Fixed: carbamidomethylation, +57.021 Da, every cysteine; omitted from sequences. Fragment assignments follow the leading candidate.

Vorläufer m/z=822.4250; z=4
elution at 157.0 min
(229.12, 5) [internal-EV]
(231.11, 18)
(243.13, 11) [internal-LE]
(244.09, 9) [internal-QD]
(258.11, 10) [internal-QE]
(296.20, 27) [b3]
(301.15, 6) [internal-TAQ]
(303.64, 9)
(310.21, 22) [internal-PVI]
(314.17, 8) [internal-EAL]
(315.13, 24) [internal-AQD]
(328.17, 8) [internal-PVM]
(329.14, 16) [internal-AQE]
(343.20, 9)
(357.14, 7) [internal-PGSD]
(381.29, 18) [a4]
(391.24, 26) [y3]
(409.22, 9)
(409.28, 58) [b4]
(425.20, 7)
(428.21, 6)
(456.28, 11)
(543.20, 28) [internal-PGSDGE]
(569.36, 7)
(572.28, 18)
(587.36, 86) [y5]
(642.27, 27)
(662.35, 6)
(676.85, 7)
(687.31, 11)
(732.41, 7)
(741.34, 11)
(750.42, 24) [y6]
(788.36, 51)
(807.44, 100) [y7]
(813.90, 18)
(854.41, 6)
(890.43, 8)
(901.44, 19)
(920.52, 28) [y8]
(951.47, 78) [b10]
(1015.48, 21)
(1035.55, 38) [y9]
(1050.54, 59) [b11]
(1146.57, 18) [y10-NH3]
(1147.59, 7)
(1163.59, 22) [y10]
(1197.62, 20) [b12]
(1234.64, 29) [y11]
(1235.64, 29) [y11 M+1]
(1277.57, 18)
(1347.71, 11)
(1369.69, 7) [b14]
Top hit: VPVIPGSDGEVFTAQEALEIAQDIGYPVMLK
Assignment confidence: very strong, 99%
Competing matches: -
Molecular formula: C149H236N34O47S
Mass error: -4.1 ppm
Share of listed intensity explained: 72%
Bonds covered: 14 of 30
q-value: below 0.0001
Measured neutral mass: 3285.671 Da
Residues the ladder does not order: V1-V3, P5-E10, T13-A14, Q15-I20, P27-V28, M29-K31

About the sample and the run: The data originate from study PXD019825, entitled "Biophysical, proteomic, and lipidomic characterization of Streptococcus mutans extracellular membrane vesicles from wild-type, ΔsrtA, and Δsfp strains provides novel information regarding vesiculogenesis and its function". Organism: Streptococcus mutans serotype C. Experimental condition: material: cytoplasmic membrane; medium: Terleckyj defined medium; genotype: srtA deletion. Enzyme used for proteolysis: trypsin. The mass spectrometer was Q Exactive HF.